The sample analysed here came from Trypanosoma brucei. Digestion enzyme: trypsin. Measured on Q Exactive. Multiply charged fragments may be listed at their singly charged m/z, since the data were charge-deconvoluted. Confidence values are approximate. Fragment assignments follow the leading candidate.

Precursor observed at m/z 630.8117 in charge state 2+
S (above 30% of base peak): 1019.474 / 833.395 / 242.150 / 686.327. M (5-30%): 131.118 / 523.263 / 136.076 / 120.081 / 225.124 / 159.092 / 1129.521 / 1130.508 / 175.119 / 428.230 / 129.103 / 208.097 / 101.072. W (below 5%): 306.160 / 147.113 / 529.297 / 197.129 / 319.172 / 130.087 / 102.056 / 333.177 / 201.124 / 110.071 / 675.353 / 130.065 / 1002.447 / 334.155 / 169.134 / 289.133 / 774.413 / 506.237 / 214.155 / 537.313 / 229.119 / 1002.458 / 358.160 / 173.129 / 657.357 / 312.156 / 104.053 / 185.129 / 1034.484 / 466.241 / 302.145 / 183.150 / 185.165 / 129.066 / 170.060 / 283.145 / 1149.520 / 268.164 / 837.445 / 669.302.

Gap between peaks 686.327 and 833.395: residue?
A gap of 147.068 fits phenylalanine (F), residue mass 147.068.

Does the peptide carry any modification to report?
Negative.

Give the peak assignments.
immonium Q (101.07), immonium F (120.08), immonium Y (136.08), immonium W (159.09), y1 (175.12), a2 (214.16), b2-17 (225.12), b2 (242.15), y3-17 (302.15), int WF-28 (306.16), y3 (319.17), int WF (334.16), b3 (428.23), y4 (466.24), y5-17 (506.24), y5 (523.26), y6-17 (669.30), y6 (686.33), y7 (833.40), y8-17 (1002.45), y8 (1019.47), y9-18 (1129.52), y9-17 (1130.51)

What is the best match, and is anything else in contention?
LQWFYGFGSR, 0.99

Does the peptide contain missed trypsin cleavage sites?
No missed sites.